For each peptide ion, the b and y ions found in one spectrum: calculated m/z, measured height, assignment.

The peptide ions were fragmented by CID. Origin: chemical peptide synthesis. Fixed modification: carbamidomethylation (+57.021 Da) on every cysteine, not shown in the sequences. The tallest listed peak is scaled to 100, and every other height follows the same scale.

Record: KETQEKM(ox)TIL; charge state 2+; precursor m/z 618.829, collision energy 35
245.186/1 "y2"
258.145/6 "b2"
359.193/7 "b3"
446.216/3 "b7^2"
487.251/7 "b4"
490.260/16 "y8^2"
496.740/7 "b8^2"
553.282/100 "b9^2"
744.389/12 "b6"
750.407/3 "y6"
878.465/1 "y7"
891.424/4 "b7"
979.513/7 "y8"
992.472/3 "b8"
1108.555/7 "y9"

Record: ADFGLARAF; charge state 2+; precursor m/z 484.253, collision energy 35
166.086/15 "y1"
187.071/7 "b2"
237.123/15 "y2"
289.176/1 "y5^2"
317.687/2 "y6^2"
334.140/13 "b3"
366.195/3 "b7^2"
391.161/70 "b4"
393.224/27 "y3"
401.714/10 "b8^2"
448.735/2 "y8^2"
464.262/100 "y4"
504.245/53 "b5"
575.282/16 "b6"
577.346/20 "y5"
634.367/43 "y6"
731.383/23 "b7"
781.436/20 "y7"
802.421/29 "b8"

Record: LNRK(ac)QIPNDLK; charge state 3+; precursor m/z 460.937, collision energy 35
147.113/2 "y1"
228.134/2 "b2"
260.197/31 "y2"
277.674/2 "b4^2"
293.663/12 "y5^2"
341.703/19 "b5^2"
350.205/2 "y6^2"
384.235/46 "b3"
398.245/44 "b6^2"
446.772/1 "b7^2"
489.267/1 "y4"
499.287/1 "y8^2"
503.793/1 "b8^2"
554.341/1 "b4"
561.307/40 "b9^2"
577.338/7 "y9^2"
586.320/100 "y5"
617.849/4 "b10^2"
634.359/9 "y10^2"
682.399/13 "b5"
699.404/7 "y6"
795.484/17 "b6"